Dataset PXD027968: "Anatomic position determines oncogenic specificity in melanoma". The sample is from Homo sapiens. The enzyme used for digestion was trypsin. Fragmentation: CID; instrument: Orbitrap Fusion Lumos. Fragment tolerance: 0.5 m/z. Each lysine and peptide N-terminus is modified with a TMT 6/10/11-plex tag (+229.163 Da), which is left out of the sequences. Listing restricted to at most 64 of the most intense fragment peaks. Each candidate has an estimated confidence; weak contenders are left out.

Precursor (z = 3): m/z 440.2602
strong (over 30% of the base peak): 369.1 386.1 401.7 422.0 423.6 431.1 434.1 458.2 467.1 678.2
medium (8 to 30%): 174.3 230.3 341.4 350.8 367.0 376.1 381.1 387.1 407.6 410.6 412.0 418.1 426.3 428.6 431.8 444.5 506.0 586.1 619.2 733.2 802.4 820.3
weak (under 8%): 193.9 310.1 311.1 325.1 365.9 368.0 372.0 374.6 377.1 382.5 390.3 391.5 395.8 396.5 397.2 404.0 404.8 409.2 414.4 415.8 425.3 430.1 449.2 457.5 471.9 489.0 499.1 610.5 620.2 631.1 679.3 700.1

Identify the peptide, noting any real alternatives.
YIINSLPNR, probability 95%

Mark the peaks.
350.8: y6++; 367.0: b4++; 386.1: y3+; 387.1: y3+ 13C; 401.7: b5-H2O++; 407.6: y7++; 410.6: b5++; 434.1: parent-H2O+++; 458.2: b6-H2O++; 467.1: b6++; 499.1: y4+; 506.0: b2+; 586.1: y5+; 619.2: b3+; 620.2: b3+ 13C; 733.2: b4+; 802.4: b5-H2O+; 820.3: b5+

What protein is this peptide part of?
Crk-like protein (CRKL, P46109), residues 61 to 69.

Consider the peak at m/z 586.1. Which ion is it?
m/z 586.1 = y5+; the last 5 residues (SLPNR), charge 1+.

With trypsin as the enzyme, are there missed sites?
The peptide contains none.

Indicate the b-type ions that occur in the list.
b2, b3, b4, b5 and b6.